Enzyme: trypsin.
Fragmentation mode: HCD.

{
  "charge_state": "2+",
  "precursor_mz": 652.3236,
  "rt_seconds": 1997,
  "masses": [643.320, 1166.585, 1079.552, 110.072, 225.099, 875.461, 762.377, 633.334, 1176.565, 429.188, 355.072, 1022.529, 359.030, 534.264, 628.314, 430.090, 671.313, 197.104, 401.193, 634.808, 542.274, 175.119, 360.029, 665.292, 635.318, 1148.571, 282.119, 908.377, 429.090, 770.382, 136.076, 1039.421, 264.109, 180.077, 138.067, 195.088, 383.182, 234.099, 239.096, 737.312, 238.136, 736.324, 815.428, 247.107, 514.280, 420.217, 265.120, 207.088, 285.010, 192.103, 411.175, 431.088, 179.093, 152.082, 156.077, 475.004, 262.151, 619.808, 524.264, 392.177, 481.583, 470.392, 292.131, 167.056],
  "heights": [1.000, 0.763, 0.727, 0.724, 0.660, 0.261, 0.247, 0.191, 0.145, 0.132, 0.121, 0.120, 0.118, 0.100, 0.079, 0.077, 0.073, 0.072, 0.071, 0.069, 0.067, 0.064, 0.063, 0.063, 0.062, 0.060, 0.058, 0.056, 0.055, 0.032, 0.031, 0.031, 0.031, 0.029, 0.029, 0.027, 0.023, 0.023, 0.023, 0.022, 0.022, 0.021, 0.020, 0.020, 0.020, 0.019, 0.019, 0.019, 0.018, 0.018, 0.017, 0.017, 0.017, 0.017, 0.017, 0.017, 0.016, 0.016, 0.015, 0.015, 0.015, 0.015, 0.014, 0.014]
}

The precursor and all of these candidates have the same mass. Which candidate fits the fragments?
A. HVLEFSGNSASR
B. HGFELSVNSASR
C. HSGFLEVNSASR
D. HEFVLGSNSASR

Select C (HSGFLEVNSASR). How many b and y ions match? 6 for A, 9 for B, 16 for C and 6 for D.

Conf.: 0.99
Annotated peaks: 175.12 [y1] | 262.15 [y2] | 420.22 [y4] | 534.26 [y5] | 633.33 [y6] | 762.38 [y7] | 875.46 [y8] | 1022.53 [y9] | 1079.55 [y10] | 1166.59 [y11] | 225.10 [b2] | 282.12 [b3] | 429.19 [b4] | 542.27 [b5] | 671.31 [b6] | 770.38 [b7] | 1148.57 [y11-H2O] | 207.09 [b2-H2O] | 264.11 [b3-H2O] | 411.18 [b4-H2O] | 524.26 [b5-H2O] | 197.10 [a2] | 401.19 [a4] | 514.28 [a5] | 643.32 [prec-H2O++] | 292.13 [int(SGF)] | 110.07 [H immonium]